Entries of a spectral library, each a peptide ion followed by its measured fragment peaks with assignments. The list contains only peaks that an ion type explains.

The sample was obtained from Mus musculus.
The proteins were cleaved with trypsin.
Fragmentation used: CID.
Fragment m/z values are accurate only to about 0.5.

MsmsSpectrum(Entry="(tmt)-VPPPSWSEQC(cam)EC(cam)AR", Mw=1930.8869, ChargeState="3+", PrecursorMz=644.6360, mass=[329.2, 406.1, 412.1, 476.5, 490.7, 520.2, 535.0, 546.2, 555.3, 638.6, 689.3, 695.0, 695.8, 699.2, 707.2, 823.2, 893.3, 952.0, 980.4], abundance=[575, 255, 89, 80, 289, 197, 355, 517, 178, 1000, 138, 497, 68, 445, 110, 431, 332, 190, 102], label=["b1", "y3", "y6^2", "y7^2", "b7^2", "y8^2", "y4", "b8-18^2", "b8^2", "p-18^3", "b5-18", "y5", "y5 iso1", "b10^2", "b5", "y6", "b6", "y7", "b7"])
Conf.: 99%